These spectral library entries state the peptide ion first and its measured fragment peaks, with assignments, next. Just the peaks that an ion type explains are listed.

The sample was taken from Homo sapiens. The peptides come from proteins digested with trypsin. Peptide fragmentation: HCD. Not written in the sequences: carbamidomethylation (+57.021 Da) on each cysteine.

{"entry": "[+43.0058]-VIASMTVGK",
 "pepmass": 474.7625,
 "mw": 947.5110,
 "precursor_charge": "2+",
 "mz_array": [104.053,115.087,129.102,130.086,143.081,147.113,157.133,173.128,183.113,185.129,186.123,201.123,204.134,228.170,256.165,302.118,303.203,320.126,327.203,391.163,404.251,535.288,622.322,675.345,693.360,806.442],
 "intensity_array": [11,100,55,26,81,51,28,14,9,17,7,53,40,7,42,9,26,10,8,10,23,11,38,7,70,28],
 "annotation": ["immonium M","a1","y1-H2O","y1-NH3","b1","y1","internal-IA-CO","internal-TV-CO","internal-TV-H2O","internal-IA","y2-H2O","internal-TV","y2","a2","b2","internal-SMT-H2O","y3","internal-SMT","b3","internal-ASMT","y4","y5","y6","y7-H2O","y7","y8"]}
ID confidence: 99%

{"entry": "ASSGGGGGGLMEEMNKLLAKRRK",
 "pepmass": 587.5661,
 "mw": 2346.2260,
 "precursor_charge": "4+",
 "mz_array": [127.051,129.103,131.082,145.061,159.077,172.072,228.099,229.094,303.215,549.646,563.880,570.227,625.361,629.402,644.362,644.699,663.369,682.377,685.403,693.924,701.383,701.717,749.439,749.938,758.446,815.457,823.966,880.510,909.020,937.537,966.037],
 "intensity_array": [8,15,18,12,20,8,10,13,8,11,10,14,9,24,9,12,14,11,17,48,7,12,13,20,80,20,100,18,18,16,12],
 "annotation": ["internal-SG-H2O","y1-H2O","a2","internal-SG","b2","internal-GGG","b3-H2O","internal-GGGG","y2","y13^3+","y9^2+","b9-H2O","y16^3+","y10^2+","y17^3+","y17^3+ isotope","y18^3+","y19^3+","y11-NH3^2+","y11^2+","y20^3+","y20^3+ isotope","y12-H2O^2+","y12-NH3^2+","y12^2+","y13-NH3^2+","y13^2+","y14^2+","y15^2+","y16^2+","y17^2+"]}
ID confidence: 99%